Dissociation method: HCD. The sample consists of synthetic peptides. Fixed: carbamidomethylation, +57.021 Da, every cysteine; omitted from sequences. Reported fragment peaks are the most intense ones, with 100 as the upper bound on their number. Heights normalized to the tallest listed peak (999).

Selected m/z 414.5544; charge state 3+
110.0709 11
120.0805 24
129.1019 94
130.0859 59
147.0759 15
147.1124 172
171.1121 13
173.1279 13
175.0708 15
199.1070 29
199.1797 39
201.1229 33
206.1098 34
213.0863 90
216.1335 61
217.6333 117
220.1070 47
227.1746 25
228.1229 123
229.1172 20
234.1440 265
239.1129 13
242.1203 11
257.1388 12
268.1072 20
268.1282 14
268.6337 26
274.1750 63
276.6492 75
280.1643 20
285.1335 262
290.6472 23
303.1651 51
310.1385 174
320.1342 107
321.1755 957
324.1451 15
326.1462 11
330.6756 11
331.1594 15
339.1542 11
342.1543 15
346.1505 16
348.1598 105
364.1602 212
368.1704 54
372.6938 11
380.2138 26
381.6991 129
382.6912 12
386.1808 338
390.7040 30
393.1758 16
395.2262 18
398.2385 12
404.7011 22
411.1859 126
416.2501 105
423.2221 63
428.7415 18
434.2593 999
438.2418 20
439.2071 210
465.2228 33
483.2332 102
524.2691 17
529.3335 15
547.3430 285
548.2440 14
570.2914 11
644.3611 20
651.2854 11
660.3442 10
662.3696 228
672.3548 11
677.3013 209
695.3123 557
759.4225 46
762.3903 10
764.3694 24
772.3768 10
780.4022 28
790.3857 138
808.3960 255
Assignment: FHTPPDILSSK
How sure: 0.98
Mods: none | Elemental formula: C57H88N14O17 | Mass error: -3.1 ppm | Neutral mass: 1240.641 Da
Fragment ions: 110.0709: immonium H, 120.0805: immonium F, 129.1019: y1-H2O, 130.0859: y1-NH3, 147.0759: SS-CO internal, 147.1124: y1, 171.1121: TP-CO internal, 173.1279: LS-CO internal, 175.0708: SS internal, 199.1070: TP internal, 199.1797: IL-CO internal, 201.1229: LS internal, 213.0863: PD internal, 216.1335: y2-H2O, 217.6333: y4++, 227.1746: IL internal, 229.1172: DI internal, 234.1440: y2, 239.1129: HT internal, 242.1203: b4++, 257.1388: a2, 274.1750: y5++, 285.1335: b2, 290.6472: b5++, 303.1651: y3-H2O, 310.1385: PPD internal, 321.1755: y3, 339.1542: b6-H2O++, 348.1598: b6++, 368.1704: b3-H2O, 380.2138: y7++, 386.1808: b3, 404.7011: b7++, 411.1859: TPPD internal, 416.2501: y4-H2O, 423.2221: PPDI internal, 428.7415: y8++, 434.2593: y4, 465.2228: b4-H2O, 483.2332: b4, 529.3335: y5-H2O, 547.3430: y5, 644.3611: y6-H2O, 662.3696: y6, 677.3013: b6-H2O, 695.3123: b6, 759.4225: y7, 780.4022: a7, 790.3857: b7-H2O, 808.3960: b7